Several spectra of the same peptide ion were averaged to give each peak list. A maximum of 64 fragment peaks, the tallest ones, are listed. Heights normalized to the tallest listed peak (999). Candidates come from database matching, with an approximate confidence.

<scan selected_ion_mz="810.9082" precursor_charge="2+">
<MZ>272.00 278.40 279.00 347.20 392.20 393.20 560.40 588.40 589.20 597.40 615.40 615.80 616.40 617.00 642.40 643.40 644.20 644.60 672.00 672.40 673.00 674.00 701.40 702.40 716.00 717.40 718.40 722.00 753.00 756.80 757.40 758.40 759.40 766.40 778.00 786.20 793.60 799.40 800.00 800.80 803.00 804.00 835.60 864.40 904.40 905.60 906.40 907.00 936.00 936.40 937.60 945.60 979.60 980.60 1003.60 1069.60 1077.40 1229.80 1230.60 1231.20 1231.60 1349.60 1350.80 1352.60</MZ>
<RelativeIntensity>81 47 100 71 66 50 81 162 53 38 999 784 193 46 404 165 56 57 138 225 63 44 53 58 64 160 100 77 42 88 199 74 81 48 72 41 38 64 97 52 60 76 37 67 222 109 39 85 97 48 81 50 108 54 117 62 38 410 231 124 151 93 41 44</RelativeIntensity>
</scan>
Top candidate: FMIPEVFDPSSVPR (99%)
Theoretical neutral mass: 1619.8018 Da
Residues whose order the peaks leave open: F1-M2, P4-E5, P9-V12, P13-R14
Annotated peaks:
ion	m/z
y2	272.00
b2	279.00
b3	392.20
y11^2	615.40
y6	642.40
y6 isotope	643.40
y12^2	672.00
b6	717.40
y7	757.40
y7 isotope	758.40
b7	864.40
y8	904.40
y8 isotope	905.60
b8	979.60
b8 isotope	980.60
y9	1003.60
y11	1229.80
b12	1349.60

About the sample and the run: The biological source of the sample is Danio rerio. MS/MS fragmentation: CID. Fragment tolerance: 0.5 m/z.